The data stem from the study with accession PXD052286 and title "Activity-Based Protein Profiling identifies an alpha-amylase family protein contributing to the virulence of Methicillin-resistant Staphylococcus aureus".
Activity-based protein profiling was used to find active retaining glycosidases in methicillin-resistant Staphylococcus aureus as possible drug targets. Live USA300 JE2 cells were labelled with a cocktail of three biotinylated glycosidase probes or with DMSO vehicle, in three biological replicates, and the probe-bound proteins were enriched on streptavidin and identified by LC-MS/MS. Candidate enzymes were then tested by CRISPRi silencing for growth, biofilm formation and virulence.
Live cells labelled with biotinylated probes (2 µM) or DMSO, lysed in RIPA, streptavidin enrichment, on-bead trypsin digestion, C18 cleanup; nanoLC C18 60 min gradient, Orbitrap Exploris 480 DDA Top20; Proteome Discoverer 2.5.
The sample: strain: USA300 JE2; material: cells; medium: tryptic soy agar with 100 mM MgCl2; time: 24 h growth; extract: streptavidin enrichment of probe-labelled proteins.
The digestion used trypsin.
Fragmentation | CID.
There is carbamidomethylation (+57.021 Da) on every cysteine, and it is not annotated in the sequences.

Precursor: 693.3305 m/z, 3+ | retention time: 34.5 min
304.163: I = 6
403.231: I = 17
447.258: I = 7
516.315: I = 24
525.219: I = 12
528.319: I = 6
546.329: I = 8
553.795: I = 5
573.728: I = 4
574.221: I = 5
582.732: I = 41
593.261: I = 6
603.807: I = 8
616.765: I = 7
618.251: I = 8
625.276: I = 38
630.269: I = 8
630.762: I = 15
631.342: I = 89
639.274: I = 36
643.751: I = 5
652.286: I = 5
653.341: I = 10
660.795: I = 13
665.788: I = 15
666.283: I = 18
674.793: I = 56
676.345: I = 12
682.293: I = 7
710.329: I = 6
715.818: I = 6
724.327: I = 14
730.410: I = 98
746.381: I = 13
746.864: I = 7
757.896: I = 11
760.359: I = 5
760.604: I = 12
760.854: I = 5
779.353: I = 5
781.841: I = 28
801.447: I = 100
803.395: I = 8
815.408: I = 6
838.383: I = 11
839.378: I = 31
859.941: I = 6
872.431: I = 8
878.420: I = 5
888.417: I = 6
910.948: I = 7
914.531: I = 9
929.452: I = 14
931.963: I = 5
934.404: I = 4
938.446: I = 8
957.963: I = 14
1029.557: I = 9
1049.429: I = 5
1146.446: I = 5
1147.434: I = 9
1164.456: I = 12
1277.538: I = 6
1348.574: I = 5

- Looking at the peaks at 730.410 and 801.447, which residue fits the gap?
  The distance between the peaks is 71.037, which fits the residue mass of alanine (A), 71.037.

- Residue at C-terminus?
  The residue is arginine (R).

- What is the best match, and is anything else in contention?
  YGNNDDRVDDIAVDLVER
Certainty: 99%

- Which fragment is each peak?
  304.163 y2
403.231 y3
516.315 y4
525.219 b9++
573.728 b10-H2O++
574.221 b10-NH3++
582.732 b10++
630.269 b11-H2O++
630.762 b11-NH3++
631.342 y5
639.274 b11++
665.788 b12-H2O++
666.283 b12-NH3++
674.793 b12++
715.818 b13-NH3++
724.327 b13++
730.410 y6
757.896 y13++
781.841 b14++
801.447 y7
815.408 y14++
838.383 b15++
872.431 y15++
914.531 y8
929.452 y16++
934.404 b8
957.963 y17++
1029.557 y9
1049.429 b9
1146.446 b10-H2O
1147.434 b10-NH3
1164.456 b10
1277.538 b11
1348.574 b12

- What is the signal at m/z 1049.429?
  The peak at m/z 1049.429 is the ion b9, which here means the first 9 residues (YGNNDDRVD), charge 1+.